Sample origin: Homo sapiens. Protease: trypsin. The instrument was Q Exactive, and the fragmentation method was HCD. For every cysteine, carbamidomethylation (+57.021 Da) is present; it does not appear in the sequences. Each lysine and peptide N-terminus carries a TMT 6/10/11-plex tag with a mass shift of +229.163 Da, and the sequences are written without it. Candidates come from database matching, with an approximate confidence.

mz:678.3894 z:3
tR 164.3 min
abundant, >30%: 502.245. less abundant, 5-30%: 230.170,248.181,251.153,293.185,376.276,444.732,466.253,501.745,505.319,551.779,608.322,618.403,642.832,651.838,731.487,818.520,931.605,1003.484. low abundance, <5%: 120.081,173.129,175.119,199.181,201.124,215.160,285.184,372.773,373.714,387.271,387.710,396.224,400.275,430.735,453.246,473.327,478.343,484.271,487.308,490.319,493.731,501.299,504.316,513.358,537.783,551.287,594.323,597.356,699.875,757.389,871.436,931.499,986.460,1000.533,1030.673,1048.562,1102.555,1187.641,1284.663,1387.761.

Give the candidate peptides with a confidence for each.
RDICNDVLSLLEK, very strong, 99%

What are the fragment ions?
502.245 -> b(6)^2 | 505.319 -> y(2) | 376.276 -> y(1) | 618.403 -> y(3) | 230.170 -> tag ion | 1003.484 -> b(6) | 818.520 -> y(5) | 551.779 -> b(7)^2 | 642.832 -> b(9)-18^2 | 608.322 -> b(8)^2 | 731.487 -> y(4) | 651.838 -> b(9)^2 | 251.153 -> b(2)^2 | 931.605 -> y(6) | 444.732 -> b(5)^2 | 986.460 -> b(6)-17 | 1102.555 -> b(7) | 597.356 -> b(3)-17 | 493.731 -> b(6)-17^2 | 501.299 -> b(2) | 487.308 -> y(2)-18 | 173.129 -> internal LS-28 | 484.271 -> b(2)-17 | 201.124 -> internal LS | 1284.663 -> b(9)-18 | 387.710 -> b(4)^2 | 757.389 -> b(4)-17 | 871.436 -> b(5)-17 | 1030.673 -> y(7)

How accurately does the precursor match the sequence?
Computed m/z 678.3870, giving +3.5 ppm error.

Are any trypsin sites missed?
Yes, 1: after R1.

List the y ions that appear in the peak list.
y1, y2, y3, y4, y5, y6 and y7.